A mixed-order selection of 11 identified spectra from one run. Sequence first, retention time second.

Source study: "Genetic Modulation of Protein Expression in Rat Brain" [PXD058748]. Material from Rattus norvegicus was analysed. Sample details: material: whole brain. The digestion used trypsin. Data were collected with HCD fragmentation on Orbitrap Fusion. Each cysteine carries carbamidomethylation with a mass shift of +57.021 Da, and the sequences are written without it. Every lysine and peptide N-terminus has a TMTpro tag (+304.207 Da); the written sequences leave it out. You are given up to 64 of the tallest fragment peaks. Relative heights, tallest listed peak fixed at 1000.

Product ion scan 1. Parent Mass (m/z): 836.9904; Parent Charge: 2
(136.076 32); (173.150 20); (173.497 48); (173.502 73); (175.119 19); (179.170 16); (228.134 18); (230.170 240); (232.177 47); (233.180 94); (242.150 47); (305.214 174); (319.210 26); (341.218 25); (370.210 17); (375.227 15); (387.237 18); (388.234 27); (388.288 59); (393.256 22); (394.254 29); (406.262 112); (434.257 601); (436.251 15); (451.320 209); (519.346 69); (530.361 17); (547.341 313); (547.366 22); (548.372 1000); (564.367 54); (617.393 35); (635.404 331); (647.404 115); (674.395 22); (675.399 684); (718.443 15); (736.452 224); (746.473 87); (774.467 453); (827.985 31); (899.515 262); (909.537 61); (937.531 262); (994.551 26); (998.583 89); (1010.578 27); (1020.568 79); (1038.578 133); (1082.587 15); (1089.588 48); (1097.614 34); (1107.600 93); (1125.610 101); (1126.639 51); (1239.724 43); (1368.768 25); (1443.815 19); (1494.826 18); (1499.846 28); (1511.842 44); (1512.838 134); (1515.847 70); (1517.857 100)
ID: ELQVYTSPK - 0.99
Marked peaks:
(136.076 32) imm. Y; (173.150 20) ?; (173.497 48) ?; (173.502 73) ?; (175.119 19) ?; (179.170 16) ?; (228.134 18) int. QV; (230.170 240) ?; (232.177 47) ?; (233.180 94) ?; (242.150 47) int. LQ; (305.214 174) tag ion; (319.210 26) ?; (341.218 25) int. LQV; (370.210 17) ?; (375.227 15) ?; (387.237 18) ?; (388.234 27) ?; (388.288 59) ?; (393.256 22) ?; (394.254 29) ?; (406.262 112) a1; (434.257 601) b1; (436.251 15) ?; (451.320 209) y1; (519.346 69) a2; (530.361 17) y2-H2O; (547.341 313) b2; (547.366 22) ?; (548.372 1000) y2; (564.367 54) ?; (617.393 35) y3-H2O; (635.404 331) y3; (647.404 115) a3; (674.395 22) ?; (675.399 684) b3; (718.443 15) y4-H2O; (736.452 224) y4; (746.473 87) a4; (774.467 453) b4; (827.985 31) p-H2O^2; (899.515 262) y5; (909.537 61) a5; (937.531 262) b5; (994.551 26) ?; (998.583 89) y6; (1010.578 27) a6; (1020.568 79) b6-H2O; (1038.578 133) b6; (1082.587 15) ?; (1089.588 48) ?; (1097.614 34) a7; (1107.600 93) b7-H2O; (1125.610 101) b7; (1126.639 51) y7; (1239.724 43) y8; (1368.768 25) ?; (1443.815 19) ?; (1494.826 18) ?; (1499.846 28) ?; (1511.842 44) ?; (1512.838 134) ?; (1515.847 70) ?; (1517.857 100) ?
tR = 50.0 min

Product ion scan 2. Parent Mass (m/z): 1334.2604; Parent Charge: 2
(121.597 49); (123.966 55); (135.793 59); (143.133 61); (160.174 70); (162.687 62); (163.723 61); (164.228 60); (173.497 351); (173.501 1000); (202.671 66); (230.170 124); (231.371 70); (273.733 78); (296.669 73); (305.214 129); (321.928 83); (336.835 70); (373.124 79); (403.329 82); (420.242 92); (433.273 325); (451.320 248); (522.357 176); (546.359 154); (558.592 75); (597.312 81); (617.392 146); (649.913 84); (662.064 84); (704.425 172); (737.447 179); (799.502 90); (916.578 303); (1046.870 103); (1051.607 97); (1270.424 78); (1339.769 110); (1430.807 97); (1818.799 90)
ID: QLASLVADLQSSVSNLSQAK - 0.99
Marked peaks:
(121.597 49) ?; (123.966 55) ?; (135.793 59) ?; (143.133 61) ?; (160.174 70) ?; (162.687 62) ?; (163.723 61) ?; (164.228 60) ?; (173.497 351) ?; (173.501 1000) ?; (202.671 66) ?; (230.170 124) ?; (231.371 70) ?; (273.733 78) ?; (296.669 73) ?; (305.214 129) tag ion; (321.928 83) ?; (336.835 70) ?; (373.124 79) ?; (403.329 82) ?; (420.242 92) ?; (433.273 325) b1; (451.320 248) y1; (522.357 176) y2; (546.359 154) b2; (558.592 75) ?; (597.312 81) ?; (617.392 146) b3; (649.913 84) ?; (662.064 84) ?; (704.425 172) b4; (737.447 179) y4; (799.502 90) b5-H2O; (916.578 303) b6; (1046.870 103) ?; (1051.607 97) y7; (1270.424 78) ?; (1339.769 110) ?; (1430.807 97) b11; (1818.799 90) ?
tR = 100.6 min

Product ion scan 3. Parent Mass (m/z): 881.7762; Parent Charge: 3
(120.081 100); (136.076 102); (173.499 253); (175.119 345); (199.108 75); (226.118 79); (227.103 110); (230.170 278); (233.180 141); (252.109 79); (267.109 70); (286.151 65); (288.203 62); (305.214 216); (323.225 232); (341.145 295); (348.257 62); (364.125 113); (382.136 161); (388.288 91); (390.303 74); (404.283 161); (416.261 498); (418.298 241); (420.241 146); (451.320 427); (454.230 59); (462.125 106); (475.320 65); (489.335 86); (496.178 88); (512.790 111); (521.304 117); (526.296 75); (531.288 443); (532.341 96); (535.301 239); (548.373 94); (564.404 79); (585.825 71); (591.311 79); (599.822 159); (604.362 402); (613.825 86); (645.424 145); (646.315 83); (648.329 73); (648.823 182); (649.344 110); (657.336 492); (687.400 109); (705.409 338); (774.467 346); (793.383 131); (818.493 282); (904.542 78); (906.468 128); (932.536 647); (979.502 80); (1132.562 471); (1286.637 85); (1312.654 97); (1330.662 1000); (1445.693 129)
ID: LADTLNHEDPTPEIFDDIQR - 0.99
Marked peaks:
(120.081 100) imm. F; (136.076 102) ?; (173.499 253) ?; (175.119 345) y1; (199.108 75) int. PT; (226.118 79) ?; (227.103 110) int. PE; (230.170 278) ?; (233.180 141) ?; (252.109 79) int. NH; (267.109 70) int. HE; (286.151 65) y2-NH3; (288.203 62) ?; (305.214 216) tag ion; (323.225 232) ?; (341.145 295) ?; (348.257 62) ?; (364.125 113) int. HED-H2O; (382.136 161) int. HED; (388.288 91) ?; (390.303 74) a1; (404.283 161) ?; (416.261 498) y3; (418.298 241) b1; (420.241 146) ?; (451.320 427) ?; (454.230 59) ?; (462.125 106) ?; (475.320 65) ?; (489.335 86) b2; (496.178 88) int. NHED; (512.790 111) ?; (521.304 117) ?; (526.296 75) b7-H2O^2; (531.288 443) y4; (532.341 96) ?; (535.301 239) b7^2; (548.373 94) ?; (564.404 79) ?; (585.825 71) ?; (591.311 79) b8-NH3^2; (599.822 159) b8^2; (604.362 402) b3; (613.825 86) ?; (645.424 145) ?; (646.315 83) y5; (648.329 73) b9-H2O^2; (648.823 182) b9-NH3^2; (649.344 110) ?; (657.336 492) b9^2; (687.400 109) b4-H2O; (705.409 338) b4; (774.467 346) ?; (793.383 131) y6; (818.493 282) b5; (904.542 78) a6; (906.468 128) y7; (932.536 647) b6; (979.502 80) ?; (1132.562 471) y9; (1286.637 85) ?; (1312.654 97) y11-H2O; (1330.662 1000) y11; (1445.693 129) y12
tR = 86.8 min

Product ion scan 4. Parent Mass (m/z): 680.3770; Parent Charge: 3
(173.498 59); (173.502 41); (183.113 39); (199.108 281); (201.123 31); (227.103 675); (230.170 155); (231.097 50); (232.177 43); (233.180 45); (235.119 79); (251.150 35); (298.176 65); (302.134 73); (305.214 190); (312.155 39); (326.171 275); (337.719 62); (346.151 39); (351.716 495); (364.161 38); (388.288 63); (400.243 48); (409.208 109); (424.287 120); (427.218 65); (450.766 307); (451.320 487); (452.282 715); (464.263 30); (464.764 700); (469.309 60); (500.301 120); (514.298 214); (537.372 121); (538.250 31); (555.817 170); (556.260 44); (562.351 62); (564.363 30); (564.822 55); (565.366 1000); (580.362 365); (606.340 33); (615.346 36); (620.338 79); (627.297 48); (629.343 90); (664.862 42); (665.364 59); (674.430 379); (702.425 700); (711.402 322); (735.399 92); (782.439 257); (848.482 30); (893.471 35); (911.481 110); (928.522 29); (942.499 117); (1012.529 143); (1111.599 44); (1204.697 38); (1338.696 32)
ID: FLHPEVTEAMEK - 0.99
Marked peaks:
(173.498 59) ?; (173.502 41) ?; (183.113 39) int. VT-H2O; (199.108 281) int. PE-CO; (201.123 31) int. VT; (227.103 675) int. PE; (230.170 155) ?; (231.097 50) int. TE; (232.177 43) ?; (233.180 45) ?; (235.119 79) int. HP; (251.150 35) int. LH; (298.176 65) ?; (302.134 73) int. TEA; (305.214 190) tag ion; (312.155 39) ?; (326.171 275) int. PEV; (337.719 62) ?; (346.151 39) int. HPE-H2O; (351.716 495) b3^2; (364.161 38) int. HPE; (388.288 63) ?; (400.243 48) b4^2; (409.208 109) ?; (424.287 120) a1; (427.218 65) int. PEVT; (450.766 307) ?; (451.320 487) y1; (452.282 715) b1; (464.263 30) ?; (464.764 700) b5^2; (469.309 60) ?; (500.301 120) ?; (514.298 214) b6^2; (537.372 121) a2; (538.250 31) ?; (555.817 170) b7-H2O^2; (556.260 44) int. PEVTE; (562.351 62) y2-H2O; (564.363 30) ?; (564.822 55) b7^2; (565.366 1000) b2; (580.362 365) y2; (606.340 33) ?; (615.346 36) ?; (620.338 79) b8-H2O^2; (627.297 48) int. PEVTEA; (629.343 90) b8^2; (664.862 42) b9^2; (665.364 59) b9^2 isotope; (674.430 379) a3; (702.425 700) b3; (711.402 322) y3; (735.399 92) ?; (782.439 257) y4; (848.482 30) ?; (893.471 35) y5-H2O; (911.481 110) y5; (928.522 29) b5; (942.499 117) ?; (1012.529 143) y6; (1111.599 44) y7; (1204.697 38) ?; (1338.696 32) ?
tR = 66.5 min

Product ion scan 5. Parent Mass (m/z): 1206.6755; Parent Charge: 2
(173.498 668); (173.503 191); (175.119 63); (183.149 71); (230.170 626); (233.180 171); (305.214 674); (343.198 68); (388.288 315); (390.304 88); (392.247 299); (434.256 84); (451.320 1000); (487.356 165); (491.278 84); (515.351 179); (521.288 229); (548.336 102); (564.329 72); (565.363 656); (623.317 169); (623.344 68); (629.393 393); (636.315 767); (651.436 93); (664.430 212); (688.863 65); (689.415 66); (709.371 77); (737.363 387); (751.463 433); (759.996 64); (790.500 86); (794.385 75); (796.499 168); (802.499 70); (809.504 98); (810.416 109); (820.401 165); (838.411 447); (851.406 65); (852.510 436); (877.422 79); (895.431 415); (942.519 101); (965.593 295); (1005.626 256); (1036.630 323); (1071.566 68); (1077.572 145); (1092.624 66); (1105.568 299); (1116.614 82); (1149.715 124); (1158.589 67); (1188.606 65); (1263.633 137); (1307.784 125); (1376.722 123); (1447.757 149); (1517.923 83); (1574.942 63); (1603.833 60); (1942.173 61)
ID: SEDTTGPITGLALTSVNK - 0.99
Marked peaks:
(173.498 668) ?; (173.503 191) ?; (175.119 63) ?; (183.149 71) ?; (230.170 626) ?; (233.180 171) ?; (305.214 674) tag ion; (343.198 68) int. TGLA; (388.288 315) ?; (390.304 88) ?; (392.247 299) b1; (434.256 84) ?; (451.320 1000) y1; (487.356 165) ?; (491.278 84) ?; (515.351 179) ?; (521.288 229) b2; (548.336 102) y2-NH3; (564.329 72) ?; (565.363 656) y2; (623.317 169) ?; (623.344 68) ?; (629.393 393) ?; (636.315 767) b3; (651.436 93) ?; (664.430 212) y3; (688.863 65) ?; (689.415 66) ?; (709.371 77) a4; (737.363 387) b4; (751.463 433) y4; (759.996 64) ?; (790.500 86) ?; (794.385 75) ?; (796.499 168) ?; (802.499 70) ?; (809.504 98) ?; (810.416 109) a5; (820.401 165) b5-H2O; (838.411 447) b5; (851.406 65) ?; (852.510 436) y5; (877.422 79) b6-H2O; (895.431 415) b6; (942.519 101) ?; (965.593 295) y6; (1005.626 256) ?; (1036.630 323) y7; (1071.566 68) ?; (1077.572 145) a8; (1092.624 66) ?; (1105.568 299) b8; (1116.614 82) ?; (1149.715 124) y8; (1158.589 67) ?; (1188.606 65) b9-H2O; (1263.633 137) b10; (1307.784 125) y10; (1376.722 123) b11; (1447.757 149) b12; (1517.923 83) y12; (1574.942 63) y13; (1603.833 60) ?; (1942.173 61) ?
tR = 82.7 min

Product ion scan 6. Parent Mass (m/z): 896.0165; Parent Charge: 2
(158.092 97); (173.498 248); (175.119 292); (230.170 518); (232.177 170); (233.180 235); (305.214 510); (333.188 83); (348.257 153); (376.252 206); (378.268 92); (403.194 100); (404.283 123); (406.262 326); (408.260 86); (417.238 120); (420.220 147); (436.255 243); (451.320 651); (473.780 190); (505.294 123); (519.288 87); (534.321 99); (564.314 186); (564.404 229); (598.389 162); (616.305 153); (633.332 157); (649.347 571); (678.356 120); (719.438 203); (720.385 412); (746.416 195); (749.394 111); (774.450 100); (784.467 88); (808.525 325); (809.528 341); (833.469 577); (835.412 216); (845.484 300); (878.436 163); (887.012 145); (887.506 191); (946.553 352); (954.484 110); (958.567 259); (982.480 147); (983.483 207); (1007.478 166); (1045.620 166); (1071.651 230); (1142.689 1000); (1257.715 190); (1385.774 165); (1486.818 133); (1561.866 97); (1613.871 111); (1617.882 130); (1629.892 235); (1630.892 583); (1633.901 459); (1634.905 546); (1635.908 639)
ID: TQDALIVLNVSGTR - 0.99
Marked peaks:
(158.092 97) y1-NH3; (173.498 248) ?; (175.119 292) y1; (230.170 518) ?; (232.177 170) ?; (233.180 235) ?; (305.214 510) tag ion; (333.188 83) y3; (348.257 153) ?; (376.252 206) ?; (378.268 92) a1; (403.194 100) y4-NH3; (404.283 123) ?; (406.262 326) b1; (408.260 86) ?; (417.238 120) ?; (420.220 147) y4; (436.255 243) ?; (451.320 651) ?; (473.780 190) ?; (505.294 123) ?; (519.288 87) y5; (534.321 99) b2; (564.314 186) ?; (564.404 229) ?; (598.389 162) ?; (616.305 153) y6-NH3; (633.332 157) y6; (649.347 571) b3; (678.356 120) ?; (719.438 203) ?; (720.385 412) b4; (746.416 195) y7; (749.394 111) ?; (774.450 100) ?; (784.467 88) ?; (808.525 325) ?; (809.528 341) ?; (833.469 577) b5; (835.412 216) ?; (845.484 300) y8; (878.436 163) ?; (887.012 145) p-H2O^2; (887.506 191) p-NH3^2; (946.553 352) b6; (954.484 110) ?; (958.567 259) y9; (982.480 147) ?; (983.483 207) ?; (1007.478 166) ?; (1045.620 166) b7; (1071.651 230) y10; (1142.689 1000) y11; (1257.715 190) y12; (1385.774 165) y13; (1486.818 133) ?; (1561.866 97) ?; (1613.871 111) ?; (1617.882 130) ?; (1629.892 235) ?; (1630.892 583) ?; (1633.901 459) ?; (1634.905 546) ?; (1635.908 639) ?
tR = 79.1 min

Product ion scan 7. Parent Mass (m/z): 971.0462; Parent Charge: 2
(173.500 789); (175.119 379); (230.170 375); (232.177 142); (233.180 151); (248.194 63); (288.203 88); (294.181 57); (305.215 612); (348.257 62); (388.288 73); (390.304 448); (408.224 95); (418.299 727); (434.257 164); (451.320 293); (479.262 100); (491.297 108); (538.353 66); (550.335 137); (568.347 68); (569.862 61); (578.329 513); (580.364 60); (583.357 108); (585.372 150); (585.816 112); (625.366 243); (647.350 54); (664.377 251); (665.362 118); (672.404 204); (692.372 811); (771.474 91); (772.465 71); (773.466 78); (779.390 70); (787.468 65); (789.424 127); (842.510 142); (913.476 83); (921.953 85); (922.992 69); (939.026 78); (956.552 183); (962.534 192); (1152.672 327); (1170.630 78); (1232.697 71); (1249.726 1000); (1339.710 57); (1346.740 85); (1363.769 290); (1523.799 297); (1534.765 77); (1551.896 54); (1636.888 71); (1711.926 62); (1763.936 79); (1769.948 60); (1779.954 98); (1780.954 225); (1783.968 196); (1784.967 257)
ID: LCNPPVNAVSPTVIR - 0.99
Marked peaks:
(173.500 789) ?; (175.119 379) y1; (230.170 375) ?; (232.177 142) ?; (233.180 151) ?; (248.194 63) ?; (288.203 88) y2; (294.181 57) int. PPV; (305.215 612) tag ion; (348.257 62) ?; (388.288 73) ?; (390.304 448) a1; (408.224 95) int. NPPV; (418.299 727) b1; (434.257 164) ?; (451.320 293) ?; (479.262 100) int. PPVNA; (491.297 108) ?; (538.353 66) ?; (550.335 137) a2; (568.347 68) y5-NH3; (569.862 61) ?; (578.329 513) b2; (580.364 60) ?; (583.357 108) ?; (585.372 150) y5; (585.816 112) ?; (625.366 243) y12^2; (647.350 54) ?; (664.377 251) a3; (665.362 118) ?; (672.404 204) y6; (692.372 811) b3; (771.474 91) y7; (772.465 71) ?; (773.466 78) ?; (779.390 70) ?; (787.468 65) ?; (789.424 127) b4; (842.510 142) y8; (913.476 83) ?; (921.953 85) ?; (922.992 69) ?; (939.026 78) ?; (956.552 183) y9; (962.534 192) p-NH3^2; (1152.672 327) y11; (1170.630 78) b8; (1232.697 71) y12-NH3; (1249.726 1000) y12; (1339.710 57) b10-NH3; (1346.740 85) y13-NH3; (1363.769 290) y13; (1523.799 297) y14; (1534.765 77) ?; (1551.896 54) ?; (1636.888 71) ?; (1711.926 62) ?; (1763.936 79) ?; (1769.948 60) ?; (1779.954 98) ?; (1780.954 225) ?; (1783.968 196) ?; (1784.967 257) ?
tR = 65.9 min

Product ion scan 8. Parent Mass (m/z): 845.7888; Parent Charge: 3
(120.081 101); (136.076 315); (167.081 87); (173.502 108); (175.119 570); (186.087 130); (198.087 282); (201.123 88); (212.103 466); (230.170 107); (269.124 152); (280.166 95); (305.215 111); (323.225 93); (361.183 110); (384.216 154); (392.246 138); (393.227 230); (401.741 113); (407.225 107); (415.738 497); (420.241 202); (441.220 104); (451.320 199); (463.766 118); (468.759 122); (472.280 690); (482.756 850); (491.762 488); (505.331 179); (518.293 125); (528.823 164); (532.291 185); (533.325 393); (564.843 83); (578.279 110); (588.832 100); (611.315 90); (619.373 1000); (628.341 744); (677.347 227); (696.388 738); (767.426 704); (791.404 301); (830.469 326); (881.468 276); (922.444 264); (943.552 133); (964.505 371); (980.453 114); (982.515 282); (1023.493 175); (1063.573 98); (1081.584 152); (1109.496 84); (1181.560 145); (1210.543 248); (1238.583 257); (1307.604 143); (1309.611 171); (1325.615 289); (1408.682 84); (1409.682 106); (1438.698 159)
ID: SLNPNLLAVVTESTDVHHER - 0.99
Marked peaks:
(120.081 101) ?; (136.076 315) ?; (167.081 87) ?; (173.502 108) ?; (175.119 570) y1; (186.087 130) ?; (198.087 282) ?; (201.123 88) ?; (212.103 466) ?; (230.170 107) ?; (269.124 152) ?; (280.166 95) ?; (305.215 111) tag ion; (323.225 93) ?; (361.183 110) ?; (384.216 154) ?; (392.246 138) b1; (393.227 230) ?; (401.741 113) ?; (407.225 107) ?; (415.738 497) ?; (420.241 202) ?; (441.220 104) y3; (451.320 199) ?; (463.766 118) ?; (468.759 122) ?; (472.280 690) ?; (482.756 850) ?; (491.762 488) ?; (505.331 179) b2; (518.293 125) ?; (528.823 164) ?; (532.291 185) ?; (533.325 393) ?; (564.843 83) ?; (578.279 110) y4; (588.832 100) ?; (611.315 90) ?; (619.373 1000) b3; (628.341 744) ?; (677.347 227) y5; (696.388 738) ?; (767.426 704) ?; (791.404 301) ?; (830.469 326) b5; (881.468 276) ?; (922.444 264) ?; (943.552 133) b6; (964.505 371) ?; (980.453 114) y8; (982.515 282) ?; (1023.493 175) ?; (1063.573 98) ?; (1081.584 152) ?; (1109.496 84) y9; (1181.560 145) ?; (1210.543 248) y10; (1238.583 257) ?; (1307.604 143) ?; (1309.611 171) y11; (1325.615 289) ?; (1408.682 84) y12; (1409.682 106) y12 isotope; (1438.698 159) ?
tR = 88.8 min

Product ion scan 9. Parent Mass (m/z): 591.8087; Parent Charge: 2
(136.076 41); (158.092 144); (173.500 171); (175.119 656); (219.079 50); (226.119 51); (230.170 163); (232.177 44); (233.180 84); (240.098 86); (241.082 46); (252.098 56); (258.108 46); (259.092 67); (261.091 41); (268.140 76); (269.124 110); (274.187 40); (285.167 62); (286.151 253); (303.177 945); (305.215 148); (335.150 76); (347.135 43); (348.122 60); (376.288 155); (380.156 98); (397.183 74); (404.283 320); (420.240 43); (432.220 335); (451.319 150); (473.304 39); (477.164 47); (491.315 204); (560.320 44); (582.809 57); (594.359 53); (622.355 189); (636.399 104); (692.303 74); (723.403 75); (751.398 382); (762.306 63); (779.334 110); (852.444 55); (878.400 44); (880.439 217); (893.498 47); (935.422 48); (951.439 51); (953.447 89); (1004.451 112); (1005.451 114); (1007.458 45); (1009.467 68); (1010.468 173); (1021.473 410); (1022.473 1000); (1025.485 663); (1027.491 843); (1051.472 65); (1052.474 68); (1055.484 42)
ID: VSMEEQR - 0.99
Marked peaks:
(136.076 41) ?; (158.092 144) y1-NH3; (173.500 171) ?; (175.119 656) y1; (219.079 50) int. SM; (226.119 51) ?; (230.170 163) ?; (232.177 44) ?; (233.180 84) ?; (240.098 86) int. EQ-H2O; (241.082 46) int. EE-H2O; (252.098 56) ?; (258.108 46) int. EQ; (259.092 67) int. EE; (261.091 41) int. ME; (268.140 76) ?; (269.124 110) ?; (274.187 40) ?; (285.167 62) y2-H2O; (286.151 253) y2-NH3; (303.177 945) y2; (305.215 148) tag ion; (335.150 76) ?; (347.135 43) ?; (348.122 60) int. SME; (376.288 155) a1; (380.156 98) ?; (397.183 74) ?; (404.283 320) b1; (420.240 43) ?; (432.220 335) y3; (451.319 150) ?; (473.304 39) b2-H2O; (477.164 47) int. SMEE; (491.315 204) b2; (560.320 44) ?; (582.809 57) p-H2O^2; (594.359 53) a3; (622.355 189) b3; (636.399 104) ?; (692.303 74) y5; (723.403 75) a4; (751.398 382) b4; (762.306 63) y6-NH3; (779.334 110) y6; (852.444 55) a5; (878.400 44) ?; (880.439 217) b5; (893.498 47) ?; (935.422 48) ?; (951.439 51) ?; (953.447 89) ?; (1004.451 112) ?; (1005.451 114) ?; (1007.458 45) ?; (1009.467 68) ?; (1010.468 173) ?; (1021.473 410) ?; (1022.473 1000) ?; (1025.485 663) ?; (1027.491 843) ?; (1051.472 65) ?; (1052.474 68) ?; (1055.484 42) ?
tR = 19.3 min

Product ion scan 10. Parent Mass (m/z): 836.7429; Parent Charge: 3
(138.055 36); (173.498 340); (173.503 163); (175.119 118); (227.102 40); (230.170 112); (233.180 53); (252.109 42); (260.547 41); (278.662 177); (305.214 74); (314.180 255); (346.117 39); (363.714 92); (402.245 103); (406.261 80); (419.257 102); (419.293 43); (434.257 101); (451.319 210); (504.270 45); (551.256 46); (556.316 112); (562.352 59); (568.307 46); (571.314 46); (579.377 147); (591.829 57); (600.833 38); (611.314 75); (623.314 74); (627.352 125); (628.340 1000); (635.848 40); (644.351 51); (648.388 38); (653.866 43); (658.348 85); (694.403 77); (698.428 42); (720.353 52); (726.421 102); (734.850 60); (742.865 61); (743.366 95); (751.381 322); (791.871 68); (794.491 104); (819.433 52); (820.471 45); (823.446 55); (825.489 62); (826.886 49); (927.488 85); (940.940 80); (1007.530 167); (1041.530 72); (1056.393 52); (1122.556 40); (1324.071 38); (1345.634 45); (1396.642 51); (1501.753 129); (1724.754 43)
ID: NHAVVCQGCHNAIDPEVQR - 0.99
Marked peaks:
(138.055 36) ?; (173.498 340) ?; (173.503 163) ?; (175.119 118) y1; (227.102 40) int. PE; (230.170 112) ?; (233.180 53) ?; (252.109 42) int. HN; (260.547 41) ?; (278.662 177) b2^2; (305.214 74) tag ion; (314.180 255) b3^2; (346.117 39) int. CQG; (363.714 92) b4^2; (402.245 103) y3; (406.261 80) ?; (419.257 102) b1; (419.293 43) ?; (434.257 101) ?; (451.319 210) ?; (504.270 45) ?; (551.256 46) ?; (556.316 112) b2; (562.352 59) ?; (568.307 46) ?; (571.314 46) ?; (579.377 147) ?; (591.829 57) ?; (600.833 38) ?; (611.314 75) y5-NH3; (623.314 74) ?; (627.352 125) b3; (628.340 1000) y5; (635.848 40) ?; (644.351 51) ?; (648.388 38) ?; (653.866 43) ?; (658.348 85) ?; (694.403 77) ?; (698.428 42) a4; (720.353 52) ?; (726.421 102) b4; (734.850 60) ?; (742.865 61) ?; (743.366 95) y6; (751.381 322) ?; (791.871 68) ?; (794.491 104) ?; (819.433 52) ?; (820.471 45) ?; (823.446 55) ?; (825.489 62) b5; (826.886 49) b12^2; (927.488 85) y8; (940.940 80) b14^2; (1007.530 167) ?; (1041.530 72) y9; (1056.393 52) ?; (1122.556 40) ?; (1324.071 38) ?; (1345.634 45) ?; (1396.642 51) ?; (1501.753 129) ?; (1724.754 43) ?
tR = 23.2 min

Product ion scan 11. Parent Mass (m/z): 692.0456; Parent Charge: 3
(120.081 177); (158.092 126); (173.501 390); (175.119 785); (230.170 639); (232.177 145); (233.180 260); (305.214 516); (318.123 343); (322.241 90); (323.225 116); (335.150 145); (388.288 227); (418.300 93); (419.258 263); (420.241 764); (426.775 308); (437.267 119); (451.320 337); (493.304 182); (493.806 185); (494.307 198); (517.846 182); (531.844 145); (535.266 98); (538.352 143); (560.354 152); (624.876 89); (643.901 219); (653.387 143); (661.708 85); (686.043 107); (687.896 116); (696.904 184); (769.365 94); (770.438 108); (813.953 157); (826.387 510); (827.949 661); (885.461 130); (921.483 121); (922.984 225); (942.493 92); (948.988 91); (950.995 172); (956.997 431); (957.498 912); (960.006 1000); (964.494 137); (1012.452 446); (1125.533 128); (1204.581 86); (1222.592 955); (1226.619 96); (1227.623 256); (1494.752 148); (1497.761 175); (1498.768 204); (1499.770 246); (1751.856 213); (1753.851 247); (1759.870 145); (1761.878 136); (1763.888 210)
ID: DKPLGEGSFSICR - 0.99
Marked peaks:
(120.081 177) imm. F; (158.092 126) y1-NH3; (173.501 390) ?; (175.119 785) y1; (230.170 639) ?; (232.177 145) ?; (233.180 260) ?; (305.214 516) tag ion; (318.123 343) y2-NH3; (322.241 90) ?; (323.225 116) ?; (335.150 145) y2; (388.288 227) ?; (418.300 93) ?; (419.258 263) ?; (420.241 764) b1; (426.775 308) b2^2; (437.267 119) ?; (451.320 337) ?; (493.304 182) ?; (493.806 185) ?; (494.307 198) ?; (517.846 182) ?; (531.844 145) b4^2; (535.266 98) y4; (538.352 143) ?; (560.354 152) b5^2; (624.876 89) b6^2; (643.901 219) ?; (653.387 143) b7^2; (661.708 85) ?; (686.043 107) p-H2O^3; (687.896 116) b8-H2O^2; (696.904 184) b8^2; (769.365 94) y6; (770.438 108) b9^2; (813.953 157) b10^2; (826.387 510) y7; (827.949 661) y12^2; (885.461 130) ?; (921.483 121) ?; (922.984 225) ?; (942.493 92) ?; (948.988 91) ?; (950.995 172) ?; (956.997 431) ?; (957.498 912) ?; (960.006 1000) ?; (964.494 137) ?; (1012.452 446) y9; (1125.533 128) y10; (1204.581 86) y11-H2O; (1222.592 955) y11; (1226.619 96) ?; (1227.623 256) ?; (1494.752 148) ?; (1497.761 175) ?; (1498.768 204) ?; (1499.770 246) ?; (1751.856 213) ?; (1753.851 247) ?; (1759.870 145) ?; (1761.878 136) ?; (1763.888 210) ?
tR = 53.1 min